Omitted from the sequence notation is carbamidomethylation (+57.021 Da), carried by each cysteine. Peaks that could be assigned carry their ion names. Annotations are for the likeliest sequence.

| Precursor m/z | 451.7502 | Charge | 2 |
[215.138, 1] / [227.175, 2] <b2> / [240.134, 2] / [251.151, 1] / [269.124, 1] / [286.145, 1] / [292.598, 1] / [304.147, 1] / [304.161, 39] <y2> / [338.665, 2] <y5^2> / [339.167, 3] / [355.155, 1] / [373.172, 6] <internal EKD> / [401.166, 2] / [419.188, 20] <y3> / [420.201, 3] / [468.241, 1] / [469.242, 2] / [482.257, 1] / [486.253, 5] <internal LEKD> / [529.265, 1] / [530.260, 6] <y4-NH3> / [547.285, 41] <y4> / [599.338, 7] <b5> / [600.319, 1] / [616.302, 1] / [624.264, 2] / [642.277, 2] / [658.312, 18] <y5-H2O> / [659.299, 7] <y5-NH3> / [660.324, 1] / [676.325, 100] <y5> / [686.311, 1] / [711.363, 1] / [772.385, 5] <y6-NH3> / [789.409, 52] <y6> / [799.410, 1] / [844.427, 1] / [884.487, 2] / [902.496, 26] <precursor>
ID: LLEKDER
Probability: 99%
Mods: none; Formula: C38H67N11O14; Theoretical neutral mass: 901.4869 Da; Mass error: -1.2 ppm; Share of listed intensity explained: 90%; Backbone bonds with an ion: 5 of 6; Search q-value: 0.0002; Protein's organism: Caulobacter vibrioides; Measured neutral mass: 901.486 Da; Stretches of unproven order: E6-R7

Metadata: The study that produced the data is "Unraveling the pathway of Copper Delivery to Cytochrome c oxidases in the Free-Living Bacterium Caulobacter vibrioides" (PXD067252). The sample under study is from Caulobacter vibrioides NA1000. The sample: strain: NA1000; material: whole cells. Digestion: trypsin. The instrument used was timsTOF Pro.